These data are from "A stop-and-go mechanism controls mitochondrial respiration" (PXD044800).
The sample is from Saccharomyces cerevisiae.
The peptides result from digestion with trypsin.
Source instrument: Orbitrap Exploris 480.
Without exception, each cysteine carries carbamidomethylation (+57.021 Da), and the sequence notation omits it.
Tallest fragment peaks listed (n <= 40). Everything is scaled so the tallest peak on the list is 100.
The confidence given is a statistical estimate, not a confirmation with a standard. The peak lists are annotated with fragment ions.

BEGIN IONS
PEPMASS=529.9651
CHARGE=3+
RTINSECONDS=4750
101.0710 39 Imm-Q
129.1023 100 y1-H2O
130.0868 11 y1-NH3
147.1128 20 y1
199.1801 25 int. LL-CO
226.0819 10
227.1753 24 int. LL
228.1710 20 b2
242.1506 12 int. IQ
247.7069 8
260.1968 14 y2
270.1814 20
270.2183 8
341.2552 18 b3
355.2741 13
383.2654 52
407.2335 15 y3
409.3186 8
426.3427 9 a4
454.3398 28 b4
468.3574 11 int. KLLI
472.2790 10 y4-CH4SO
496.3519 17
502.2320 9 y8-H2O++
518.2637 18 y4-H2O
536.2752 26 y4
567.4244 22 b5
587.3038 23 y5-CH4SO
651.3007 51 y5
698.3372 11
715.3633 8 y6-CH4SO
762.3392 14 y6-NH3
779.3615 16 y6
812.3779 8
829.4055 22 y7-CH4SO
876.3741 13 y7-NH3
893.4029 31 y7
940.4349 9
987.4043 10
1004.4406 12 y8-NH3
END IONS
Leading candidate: VKLLIQNQDEM(+15.99)LK [50%]; VKILIQNQDEM(+15.99)IK [50%]
The I/L forms fit the peaks equally well.
Measured neutral mass: 1586.873 Da